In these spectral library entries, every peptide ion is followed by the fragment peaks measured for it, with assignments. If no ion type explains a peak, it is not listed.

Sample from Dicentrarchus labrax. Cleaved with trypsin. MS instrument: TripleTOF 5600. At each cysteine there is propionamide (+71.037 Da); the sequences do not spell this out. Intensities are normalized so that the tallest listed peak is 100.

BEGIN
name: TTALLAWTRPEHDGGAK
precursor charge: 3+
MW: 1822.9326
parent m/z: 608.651
110.072  9 (imm(H))
203.105  15 (b2)
256.132  15 (b3-H2O)
274.140  13 (b3)
332.192  18 (y4)
534.266  11 (y10^2+)
662.826  68 (y12^2+)
792.357  6 (y8-H2O)
810.378  17 (y8)
949.440  6 (y9-NH3)
1253.611  21 (y11)
1437.711  39 (y13)
1550.806  28 (y14)
1621.849  100 (y15)
END
Match probability: 0.99

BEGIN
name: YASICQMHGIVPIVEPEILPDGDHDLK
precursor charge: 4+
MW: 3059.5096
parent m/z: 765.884
136.076  11 (imm(Y))
199.107  5 (internal EP-CO)
207.113  13 (a2)
211.144  10 (internal PI)
227.103  22 (internal EP)
235.108  11 (b2)
260.197  8 (y2)
304.130  5 (b3-H2O)
310.214  9 (internal IVP)
322.140  5 (b3)
340.189  15 (internal PEI)
439.256  15 (internal PIVE)
453.272  6 (internal PEIL)
512.284  13 (y4)
637.221  11 (internal PDGDHD)
665.355  14 (internal PIVEPE)
684.334  13 (y6)
792.402  5 (b14^2+)
799.360  14 (y7)
878.402  12 (y8-H2O)
896.409  100 (y8)
1009.500  10 (y9)
1062.455  5 (b9)
1122.580  6 (y10)
1175.526  14 (b10)
1256.594  4 (b11-H2O)
1274.610  42 (b11)
1348.680  32 (y12)
1484.748  11 (b13)
1712.870  8 (b15)
1786.927  5 (y16)
END
Match probability: 0.99